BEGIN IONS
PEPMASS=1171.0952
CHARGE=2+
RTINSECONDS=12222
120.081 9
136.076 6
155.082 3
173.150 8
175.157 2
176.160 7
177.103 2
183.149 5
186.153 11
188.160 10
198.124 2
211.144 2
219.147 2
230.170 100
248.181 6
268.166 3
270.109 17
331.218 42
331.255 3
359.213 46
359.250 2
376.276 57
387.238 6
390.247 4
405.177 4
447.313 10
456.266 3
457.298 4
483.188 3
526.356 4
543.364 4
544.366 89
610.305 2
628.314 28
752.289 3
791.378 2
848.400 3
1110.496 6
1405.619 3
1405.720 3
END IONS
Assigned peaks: y1 +K(+229.16) = 376.276 | y2 +A = 447.313 | y3 +P = 544.366 | b1 +(+229.16)-E = 359.213 | b2 +P = 456.266 | b4 +GD = 628.314 | b5 +Y = 791.378 | b6 +G = 848.400 | b8 +FD = 1110.496 | y1-NH3 = 359.250 | y3-H2O = 526.356 | b4-H2O = 610.305 | a1 = 331.218 | internal-PG = 155.082 | internal-PL-CO = 183.149 | internal-PL = 211.144 | internal-PLG = 268.166 | internal-PGD = 270.109 | internal-DYGF = 483.188 | Imm-F = 120.081 | Imm-Y = 136.076 | cleaved tag = 230.170
Proposed peptide: (+229.16)-EPGDYGFDPLGFASDPAK(+229.16)
Conf.: very strong, 99%
Molecular formula: C102[13C]8H159N21[15N]2O33; Calculated monoisotopic mass: 2340.1680 Da; Precursor error: +3.4 ppm; Intensity explained: 84%; Cleavages seen: 9 of 17; Observed mass: 2340.176 Da

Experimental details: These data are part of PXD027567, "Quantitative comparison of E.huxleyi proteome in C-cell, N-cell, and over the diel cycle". Species: Emiliania huxleyi. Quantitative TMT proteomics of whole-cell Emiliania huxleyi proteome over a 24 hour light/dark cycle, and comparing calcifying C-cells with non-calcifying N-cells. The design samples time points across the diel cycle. The protease here was trypsin. Mass spectrometer Q Exactive HF, fragmentation HCD.